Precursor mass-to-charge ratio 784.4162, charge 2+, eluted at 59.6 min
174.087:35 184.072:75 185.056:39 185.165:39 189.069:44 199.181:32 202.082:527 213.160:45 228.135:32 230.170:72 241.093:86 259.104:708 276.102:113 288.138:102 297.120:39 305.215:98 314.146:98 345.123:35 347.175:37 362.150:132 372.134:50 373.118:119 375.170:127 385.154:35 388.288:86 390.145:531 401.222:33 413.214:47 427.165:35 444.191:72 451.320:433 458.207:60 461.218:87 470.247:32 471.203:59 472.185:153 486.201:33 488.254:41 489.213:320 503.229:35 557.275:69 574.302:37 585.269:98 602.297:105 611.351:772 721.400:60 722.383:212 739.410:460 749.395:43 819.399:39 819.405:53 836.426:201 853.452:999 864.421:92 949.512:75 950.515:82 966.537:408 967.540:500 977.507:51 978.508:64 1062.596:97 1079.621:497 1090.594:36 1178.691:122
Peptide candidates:
- NSGMVILNQC(+57.02)K(+304.21) (prob. 99%)
Elemental formula: C59[13C]7H115N17[15N]2O20S2
Calculated mass: 1566.8183 Da
Mass error: -0.3 ppm
Share of listed intensity explained: 83%
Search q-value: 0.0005
Annotation: a(2) (174.087) | b(2)-H2O (184.072) | b(2)-NH3 (185.056) | int(VI-CO) (185.165) | int(GM) (189.069) | b(2) (202.082) | int(VI) (213.160) | int(LN) (228.135) | b(3)-H2O (241.093) | b(3) (259.104) | int(SGM) (276.102) | int(GMV) (288.138) | whole tag (305.215) | a(4) (362.150) | b(4)-H2O (372.134) | b(4)-NH3 (373.118) | int(SGMV) (375.170) | b(4) (390.145) | int(GMVI) (401.222) | y(1) (451.320) | a(5) (461.218) | b(5)-H2O (471.203) | b(5)-NH3 (472.185) | b(5) (489.213) | a(6) (574.302) | b(6)-NH3 (585.269) | b(6) (602.297) | y(2) (611.351) | y(3)-H2O (721.400) | y(3)-NH3 (722.383) | y(3) (739.410) | y(4)-NH3 (836.426) | y(4) (853.452) | y(5)-NH3 (949.512) | y(5)-NH3 isotope (950.515) | y(5) (966.537) | y(6)-NH3 (1062.596) | y(6) (1079.621) | y(7) (1178.691)

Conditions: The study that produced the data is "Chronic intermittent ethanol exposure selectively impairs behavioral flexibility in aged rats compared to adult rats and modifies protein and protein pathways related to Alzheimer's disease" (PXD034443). Material from Rattus norvegicus was analysed. Sample conditions: material: hippocampus; time: young adult (8 weeks old at start); tmt mix: ethanol gavage and water gavage rats; fraction: 1. Proteolytic enzyme: trypsin. Instrument: Q Exactive HF.